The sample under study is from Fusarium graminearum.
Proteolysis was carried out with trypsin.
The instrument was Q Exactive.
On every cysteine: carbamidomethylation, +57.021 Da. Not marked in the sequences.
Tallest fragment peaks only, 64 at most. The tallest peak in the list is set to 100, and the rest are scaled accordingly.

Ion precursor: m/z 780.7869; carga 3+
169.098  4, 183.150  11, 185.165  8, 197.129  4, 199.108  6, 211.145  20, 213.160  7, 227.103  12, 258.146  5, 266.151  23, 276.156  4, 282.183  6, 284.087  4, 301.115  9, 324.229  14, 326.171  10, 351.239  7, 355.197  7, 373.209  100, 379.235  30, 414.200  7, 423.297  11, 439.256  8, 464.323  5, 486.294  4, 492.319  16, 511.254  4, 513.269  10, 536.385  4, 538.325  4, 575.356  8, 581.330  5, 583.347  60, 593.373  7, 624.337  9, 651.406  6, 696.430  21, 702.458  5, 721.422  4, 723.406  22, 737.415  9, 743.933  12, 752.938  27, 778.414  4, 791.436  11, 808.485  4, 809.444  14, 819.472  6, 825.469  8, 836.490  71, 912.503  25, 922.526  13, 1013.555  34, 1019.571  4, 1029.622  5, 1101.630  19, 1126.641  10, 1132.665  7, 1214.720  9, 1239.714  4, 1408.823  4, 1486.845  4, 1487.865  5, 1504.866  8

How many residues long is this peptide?
Peptide length = 22 residues.

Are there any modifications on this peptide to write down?
No, none to report.

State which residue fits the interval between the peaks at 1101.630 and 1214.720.
That is a gap of 113.090, so it matches leucine or isoleucine (L/I) (residue mass 113.084).

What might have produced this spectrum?
#1 VLGQDPLIPPALLTSEIPLPEK - 99%

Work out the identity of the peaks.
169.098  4 internal PA, 183.150  11 internal PL-CO, 185.165  8 a2+, 197.129  4 unassigned, 199.108  6 internal PE-CO, 211.145  20 internal PL, 213.160  7 b2+, 227.103  12 internal PE, 258.146  5 y2-H2O+, 266.151  23 internal PPA, 276.156  4 y2+, 282.183  6 internal PAL, 284.087  4 unassigned, 301.115  9 internal GQD, 324.229  14 internal PLI, 326.171  10 internal DPL, 351.239  7 unassigned, 355.197  7 y3-H2O+, 373.209  100 y3+, 379.235  30 internal IPPA, 414.200  7 internal LGQD, 423.297  11 unassigned, 439.256  8 internal DPLI, 464.323  5 unassigned, 486.294  4 y4+, 492.319  16 internal PPALL, 511.254  4 unassigned, 513.269  10 b5+, 536.385  4 unassigned, 538.325  4 unassigned, 575.356  8 unassigned, 581.330  5 unassigned, 583.347  60 y5+, 593.373  7 unassigned, 624.337  9 unassigned, 651.406  6 unassigned, 696.430  21 y6+, 702.458  5 unassigned, 721.422  4 unassigned, 723.406  22 b7+, 737.415  9 unassigned, 743.933  12 y14-H2O++, 752.938  27 y14++, 778.414  4 unassigned, 791.436  11 unassigned, 808.485  4 unassigned, 809.444  14 unassigned, 819.472  6 unassigned, 825.469  8 y7+, 836.490  71 b8+, 912.503  25 y8+, 922.526  13 unassigned, 1013.555  34 y9+, 1019.571  4 unassigned, 1029.622  5 unassigned, 1101.630  19 b11+, 1126.641  10 y10+, 1132.665  7 unassigned, 1214.720  9 b12+, 1239.714  4 y11+, 1408.823  4 unassigned, 1486.845  4 y14-H2O+, 1487.865  5 unassigned, 1504.866  8 y14+